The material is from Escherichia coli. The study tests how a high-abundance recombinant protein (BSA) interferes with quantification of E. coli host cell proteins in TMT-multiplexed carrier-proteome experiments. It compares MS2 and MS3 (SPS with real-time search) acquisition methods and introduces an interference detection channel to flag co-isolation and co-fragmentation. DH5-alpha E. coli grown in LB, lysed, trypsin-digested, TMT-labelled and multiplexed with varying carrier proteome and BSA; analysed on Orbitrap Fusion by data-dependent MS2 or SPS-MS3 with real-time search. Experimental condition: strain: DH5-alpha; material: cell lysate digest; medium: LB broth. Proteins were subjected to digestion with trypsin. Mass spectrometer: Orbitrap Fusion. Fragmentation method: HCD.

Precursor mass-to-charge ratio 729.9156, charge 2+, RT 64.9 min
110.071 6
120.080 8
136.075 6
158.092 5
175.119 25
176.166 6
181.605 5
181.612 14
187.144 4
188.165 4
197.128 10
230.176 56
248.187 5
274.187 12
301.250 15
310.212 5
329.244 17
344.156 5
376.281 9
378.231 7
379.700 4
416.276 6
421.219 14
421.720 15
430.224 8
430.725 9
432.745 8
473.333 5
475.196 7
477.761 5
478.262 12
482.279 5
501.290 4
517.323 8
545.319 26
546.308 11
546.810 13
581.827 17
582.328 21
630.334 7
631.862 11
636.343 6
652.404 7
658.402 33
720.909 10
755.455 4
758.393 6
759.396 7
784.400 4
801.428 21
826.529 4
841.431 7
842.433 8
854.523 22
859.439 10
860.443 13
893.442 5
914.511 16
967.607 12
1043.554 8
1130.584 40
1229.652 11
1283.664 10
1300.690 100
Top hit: [TMT6plex]-VSELPVLMGER (confidence 0.99)
Mods: a TMT 6/10/11-plex tag on the N-terminus | Bond coverage: 8 of 10 | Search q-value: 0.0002 | Protein's organism: Escherichia coli | Measured neutral mass: 1457.817 Da | Stretches of unproven order: M8-E10
Peak labels: 175.12 is y(1), 801.43 is y(7), 914.51 is y(8), 1043.55 is y(9), 1130.58 is y(10), 329.24 is b(1), 416.28 is b(2), 545.32 is b(3), 658.40 is b(4), 755.46 is b(5), 854.52 is b(6), 967.61 is b(7), 158.09 is y(1)-17, 344.16 is y(3)-17, 475.20 is y(4)-17, 784.40 is y(7)-17, 301.25 is a(1), 517.32 is a(3), 826.53 is a(6), 720.91 is precursor-18^2+, 310.21 is internal LPV